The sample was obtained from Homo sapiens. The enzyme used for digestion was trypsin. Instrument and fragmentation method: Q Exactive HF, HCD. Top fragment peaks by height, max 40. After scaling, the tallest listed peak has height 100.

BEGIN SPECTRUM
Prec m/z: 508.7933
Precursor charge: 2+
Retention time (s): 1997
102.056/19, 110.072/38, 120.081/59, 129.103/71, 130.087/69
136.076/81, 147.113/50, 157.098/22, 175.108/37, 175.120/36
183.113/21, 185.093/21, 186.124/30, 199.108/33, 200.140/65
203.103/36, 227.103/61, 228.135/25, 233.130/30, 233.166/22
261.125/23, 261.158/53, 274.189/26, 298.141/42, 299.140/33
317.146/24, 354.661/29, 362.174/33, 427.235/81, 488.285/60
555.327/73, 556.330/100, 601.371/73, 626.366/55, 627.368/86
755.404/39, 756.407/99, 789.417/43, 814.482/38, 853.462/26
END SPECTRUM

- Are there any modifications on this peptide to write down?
  No, there is none to report.

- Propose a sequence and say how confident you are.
  TTNVLGAVNK [firm, 99%]

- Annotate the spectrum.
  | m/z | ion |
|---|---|
| 129.103 | y1-H2O |
| 130.087 | y1-NH3 |
| 147.113 | y1 |
| 175.108 | a2 |
| 185.093 | b2-H2O |
| 203.103 | b2 |
| 228.135 | int. GAV |
| 261.158 | y2 |
| 299.140 | b3-H2O |
| 317.146 | b3 |
| 488.285 | y5 |
| 601.371 | y6 |
| 814.482 | y8 |